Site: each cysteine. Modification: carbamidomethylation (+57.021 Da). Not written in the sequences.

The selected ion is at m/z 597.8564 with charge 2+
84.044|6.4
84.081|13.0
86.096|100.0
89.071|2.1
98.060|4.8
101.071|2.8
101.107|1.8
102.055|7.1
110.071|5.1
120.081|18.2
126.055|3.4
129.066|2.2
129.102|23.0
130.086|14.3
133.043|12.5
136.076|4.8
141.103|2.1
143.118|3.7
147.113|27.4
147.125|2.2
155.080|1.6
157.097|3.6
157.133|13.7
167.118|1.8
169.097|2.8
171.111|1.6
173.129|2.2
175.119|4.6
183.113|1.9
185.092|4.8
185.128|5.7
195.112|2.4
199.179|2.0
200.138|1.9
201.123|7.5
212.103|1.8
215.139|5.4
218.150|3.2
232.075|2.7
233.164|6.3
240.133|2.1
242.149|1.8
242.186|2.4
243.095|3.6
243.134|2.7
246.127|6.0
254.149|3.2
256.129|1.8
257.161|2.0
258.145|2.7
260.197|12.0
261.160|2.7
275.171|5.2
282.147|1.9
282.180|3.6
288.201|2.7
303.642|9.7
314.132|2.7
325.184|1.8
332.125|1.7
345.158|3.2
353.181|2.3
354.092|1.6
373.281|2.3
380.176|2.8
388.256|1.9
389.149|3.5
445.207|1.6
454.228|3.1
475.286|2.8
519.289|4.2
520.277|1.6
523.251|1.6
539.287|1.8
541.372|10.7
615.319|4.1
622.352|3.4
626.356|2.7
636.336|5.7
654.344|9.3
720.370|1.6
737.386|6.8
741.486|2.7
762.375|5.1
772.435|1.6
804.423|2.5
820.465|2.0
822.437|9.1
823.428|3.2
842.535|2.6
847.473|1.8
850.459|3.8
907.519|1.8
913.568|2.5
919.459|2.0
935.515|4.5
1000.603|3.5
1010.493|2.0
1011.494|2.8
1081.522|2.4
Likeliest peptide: PPSATSIPAILK
Reliability: 0.99
Molecular formula: C55H95N13O16
Error: -3.1 ppm
Explained intensity: 59%
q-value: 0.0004
Organism: Homo sapiens
Neutral mass: 1193.698 Da
Order not fixed by the main ion series: S6-I7, P8-A9
Peaks accounted for: 84.08 Imm-K-NH3; 86.10 Imm-L/I; 101.11 Imm-K; 129.10 y1-H2O; 130.09 y1-NH3; 141.10 internal PA-CO; 147.11 y1; 157.10 internal PS-CO; 157.13 internal AI-CO; 167.12 a2; 169.10 internal PA; 173.13 internal SI-CO; 183.11 internal SI-H2O; 185.09 internal PS; 185.13 internal AI; 195.11 b2; 201.12 internal SI; 242.19 y2-H2O; 254.15 a3; 256.13 internal PSA; 260.20 y2; 282.15 b3; 282.18 internal IPA; 325.18 a4; 353.18 b4; 373.28 y3; 454.23 b5; 523.25 b6-H2O; 541.37 y5; 636.34 b7-H2O; 654.34 b7; 741.49 y7; 804.42 b9-H2O; 822.44 b9; 842.54 y8; 907.52 a10; 913.57 y9; 935.52 b10; 1000.60 y10

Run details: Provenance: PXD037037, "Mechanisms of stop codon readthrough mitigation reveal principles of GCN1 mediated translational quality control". Species listed for the study: Caenorhabditis elegans and Homo sapiens. Enzymatic digestion was performed using trypsin. The fragmentation method was HCD, and the measurements were made on Q Exactive HF.